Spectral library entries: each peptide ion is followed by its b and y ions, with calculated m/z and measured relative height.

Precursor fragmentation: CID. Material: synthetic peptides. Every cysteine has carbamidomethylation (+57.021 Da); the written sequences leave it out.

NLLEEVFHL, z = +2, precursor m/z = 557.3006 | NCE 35
228.134=0.25 b2
269.161=0.06 y2
341.218=0.39 b3
416.229=0.16 y3
443.737=0.15 y7++
470.261=0.12 b4
491.753=0.75 b8++
500.279=0.19 y8++
515.298=0.13 y4
599.304=0.10 b5
644.340=0.21 y5
698.372=0.09 b6
773.383=0.72 y6
845.440=0.03 b7
886.467=1.00 y7
982.499=0.10 b8
999.551=0.03 y8

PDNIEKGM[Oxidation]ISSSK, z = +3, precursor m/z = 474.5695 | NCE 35
147.113=0.04 y1
213.087=0.24 b2
234.145=0.03 y2
321.177=0.05 y3
327.130=0.21 b3
334.668=0.01 y6++
349.179=0.03 b6++
363.179=0.05 y7++
377.690=0.05 b7++
408.209=0.19 y4
427.226=0.16 y8++
440.214=0.17 b4
451.208=0.08 b8++
491.747=0.41 y9++
507.750=0.04 b9++
521.293=0.17 y5
548.289=0.27 y10++
551.266=0.08 b10++
569.257=0.13 b5
594.782=0.04 b11++
605.311=1.00 y11++
638.298=0.12 b12++
662.824=0.95 y12++
668.328=0.23 y6
697.352=0.05 b6
725.350=0.27 y7
853.445=0.07 y8
982.487=0.07 y9

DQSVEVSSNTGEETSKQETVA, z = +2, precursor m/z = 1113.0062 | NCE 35
547.272=0.01 y5
559.236=0.05 b5
640.304=0.04 y12++
658.304=0.09 b6
675.367=0.04 y6
745.336=0.04 b7
762.399=0.06 y7
832.368=0.02 b8
839.874=0.04 b16++
863.447=0.07 y8
898.413=0.04 y17++
946.411=0.05 b9
947.947=0.01 y18++
968.424=0.17 b18++
991.463=0.04 y19++
992.490=0.15 y9
1018.948=0.27 b19++
1047.459=0.07 b10
1055.493=0.04 y20++
1068.482=1.00 b20++

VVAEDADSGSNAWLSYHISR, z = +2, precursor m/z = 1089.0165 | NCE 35
375.235=0.11 y3
399.224=0.07 b4
512.294=0.54 y4
514.251=0.09 b5
585.288=0.06 b6
667.336=0.06 y11++
675.357=0.30 y5
695.847=0.05 y12++
700.315=0.20 b7
739.363=0.11 y13++
762.389=1.00 y6
787.347=0.02 b8
796.876=0.06 y14++
832.395=0.24 y15++
844.368=0.06 b9
875.473=0.71 y7
889.908=0.10 y16++
901.903=0.07 b17++
931.400=0.09 b10
954.430=0.16 y17++
958.445=0.10 b18++
989.948=0.55 y18++
1001.961=0.09 b19++
1039.482=0.06 y19++
1045.443=0.50 b11
1061.553=0.95 y8
1116.480=0.21 b12
1132.590=0.29 y9
1246.633=0.20 y10
1302.560=0.17 b13
1333.665=0.30 y11
1390.686=0.30 y12
1415.644=0.13 b14
1477.718=0.79 y13
1502.676=0.04 b15
1592.745=0.23 y14
1663.782=0.11 y15
1665.739=0.11 b16
1778.809=0.05 y16
1802.798=0.10 b17
1915.882=0.15 b18
1978.889=0.04 y18

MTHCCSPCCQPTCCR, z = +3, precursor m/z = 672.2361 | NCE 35
298.618=0.02 y4++
335.150=0.03 y2
347.144=0.18 y5++
370.154=0.02 b3
411.173=0.01 y6++
437.654=0.02 b7++
491.189=0.07 y7++
495.180=0.06 y3
517.669=0.11 b8++
530.185=0.02 b4
571.204=0.04 y8++
596.228=0.11 y4
597.685=0.24 b9++
619.730=0.46 y9++
661.714=0.75 b10++
663.246=0.93 y10++
690.216=0.07 b5
693.281=1.00 y5
710.240=0.04 b11++
743.262=0.02 y11++
760.764=0.03 b12++
777.248=0.21 b6
821.339=0.18 y6
823.277=0.02 y12++
840.779=0.02 b13++
891.806=0.05 y13++
920.795=0.05 b14++
942.330=0.04 y14++
981.370=0.10 y7
1034.331=0.09 b8
1194.362=0.03 b9
1238.453=0.01 y9
1322.420=0.07 b10

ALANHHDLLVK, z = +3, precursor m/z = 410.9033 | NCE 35
147.113=0.02 y1
185.128=0.10 b2
322.667=0.01 b6++
380.180=0.02 b7++
431.251=0.04 y7++
436.722=0.01 b8++
472.349=0.02 y4
488.272=0.06 y8++
493.264=0.04 b9++
507.267=0.01 b5
523.791=1.00 y9++
542.799=0.04 b10++
580.333=0.11 y10++
587.376=0.02 y5
724.435=0.01 y6

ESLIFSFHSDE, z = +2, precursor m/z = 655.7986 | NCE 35
217.082=0.02 b2
330.166=0.08 b3
350.119=0.02 y3
443.250=0.12 b4
481.243=0.01 b8++
487.178=0.10 y4
491.219=0.06 y8++
524.759=0.06 b9++
547.761=0.06 y9++
582.272=0.13 b10++
590.318=0.13 b5
591.277=0.03 y10++
634.247=0.24 y5
677.350=0.02 b6
721.279=0.66 y6
824.419=0.02 b7
868.347=1.00 y7
961.478=0.04 b8
981.431=0.16 y8
1094.515=0.06 y9
1163.537=0.03 b10

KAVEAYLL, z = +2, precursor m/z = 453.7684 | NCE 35
132.102=0.09 y1
245.186=0.18 y2
299.208=0.03 b3
388.221=0.33 b7++
408.249=0.10 y3
428.250=0.06 b4
479.286=0.04 y4
499.287=0.10 b5
608.329=0.04 y5
662.351=0.39 b6
775.435=1.00 b7